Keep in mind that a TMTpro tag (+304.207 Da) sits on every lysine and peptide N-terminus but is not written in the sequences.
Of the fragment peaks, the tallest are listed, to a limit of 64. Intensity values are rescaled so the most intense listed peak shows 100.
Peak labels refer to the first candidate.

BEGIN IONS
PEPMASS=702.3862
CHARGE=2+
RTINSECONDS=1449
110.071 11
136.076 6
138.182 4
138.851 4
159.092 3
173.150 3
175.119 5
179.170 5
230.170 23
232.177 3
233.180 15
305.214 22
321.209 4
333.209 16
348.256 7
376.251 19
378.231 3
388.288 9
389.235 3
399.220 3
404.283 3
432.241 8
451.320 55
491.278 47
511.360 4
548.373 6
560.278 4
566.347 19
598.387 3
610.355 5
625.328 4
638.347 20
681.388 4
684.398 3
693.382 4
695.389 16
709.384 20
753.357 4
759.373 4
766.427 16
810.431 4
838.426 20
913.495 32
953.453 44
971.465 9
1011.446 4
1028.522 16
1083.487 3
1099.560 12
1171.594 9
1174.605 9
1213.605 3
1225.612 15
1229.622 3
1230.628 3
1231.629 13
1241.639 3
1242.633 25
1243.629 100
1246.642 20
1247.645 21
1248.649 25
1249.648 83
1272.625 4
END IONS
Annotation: 451.320 -> y1 | 491.278 -> b2 | 953.453 -> b6 | 913.495 -> y5 | 305.214 -> tag ion | 709.384 -> b4 | 638.347 -> b3 | 838.426 -> b5 | 376.251 -> b1 | 566.347 -> y2 | 1028.522 -> y6 | 766.427 -> y4 | 695.389 -> y3 | 348.256 -> a1 | 610.355 -> a3 | 693.382 -> prec-H2O²⁺ | 681.388 -> a4 | 810.431 -> a5
Proposed sequence: ADFAEDK [0.99]
Mass error: -0.8 ppm; Explained intensity: 41%; From protein: Albumin (ALB, P02769); Protein positions: 330-336; Peptide ends: one end was not made by the enzyme

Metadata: Sample from Mus musculus. Sample details: extract: streptavidin-enriched biotinylated proteins; fraction: fraction 2. Protease: trypsin. Fragmentation used: HCD.